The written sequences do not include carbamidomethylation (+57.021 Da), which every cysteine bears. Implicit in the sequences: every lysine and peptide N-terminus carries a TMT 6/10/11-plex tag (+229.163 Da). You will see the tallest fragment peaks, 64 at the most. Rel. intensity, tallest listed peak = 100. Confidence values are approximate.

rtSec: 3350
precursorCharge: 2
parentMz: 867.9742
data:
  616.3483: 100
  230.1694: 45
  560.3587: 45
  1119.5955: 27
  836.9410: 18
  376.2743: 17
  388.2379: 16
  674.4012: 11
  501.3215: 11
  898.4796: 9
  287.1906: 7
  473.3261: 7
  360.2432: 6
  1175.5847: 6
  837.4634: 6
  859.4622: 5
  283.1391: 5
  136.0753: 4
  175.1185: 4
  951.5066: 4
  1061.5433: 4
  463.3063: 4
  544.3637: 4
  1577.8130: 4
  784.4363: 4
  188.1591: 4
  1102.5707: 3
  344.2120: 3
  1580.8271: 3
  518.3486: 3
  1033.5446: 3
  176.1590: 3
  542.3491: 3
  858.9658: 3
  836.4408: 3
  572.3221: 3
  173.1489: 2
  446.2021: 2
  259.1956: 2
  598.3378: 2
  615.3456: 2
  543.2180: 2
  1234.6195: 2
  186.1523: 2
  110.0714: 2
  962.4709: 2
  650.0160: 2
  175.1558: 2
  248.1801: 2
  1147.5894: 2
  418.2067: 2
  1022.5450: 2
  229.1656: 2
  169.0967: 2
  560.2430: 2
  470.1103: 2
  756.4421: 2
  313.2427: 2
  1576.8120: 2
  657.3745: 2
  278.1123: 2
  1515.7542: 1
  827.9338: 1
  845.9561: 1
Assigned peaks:
y1 +K 376.27
y2 +S 463.31
y3 +P 560.36
y4 +N 674.40
y5 +Y 837.46
y6 +N 951.51
y7 +A 1022.55
y8 +P 1119.60
y9 +D 1234.62
b1 +G 287.19
b2 +T 388.24
b3 +L 501.32
b4 +D 616.35
b6 +PA 784.44
b7 +N 898.48
b8 +Y 1061.54
b9 +N 1175.58
y3-H2O 542.35
y4-NH3 657.37
y8-NH3 1102.57
b4-H2O 598.34
a1 259.20
a2 360.24
a3 473.33
a6 756.44
a8 1033.54
a9 1147.59
p-H2O²⁺ 858.97
p-NH3²⁺ 859.46
internal PA 169.10
internal NY 278.11
internal PAN 283.14
internal PANY 446.20
internal PANYN 560.24
imm Y 136.08
whole tag 230.17
Suggested sequence: GTLDPANYNPSK
Chance of being right: 99%
Elemental formula: C71[13C]8H125N17[15N]2O24; Monoisotopic mass: 1733.9354 Da; Protein match: DNA ligase 1 (Lig1, P37913); Organism: Mus musculus

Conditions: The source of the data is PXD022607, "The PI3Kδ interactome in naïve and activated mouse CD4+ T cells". Derived from Mus musculus. Proteolytic enzyme: trypsin. MS/MS on Q Exactive Plus, fragmentation by HCD.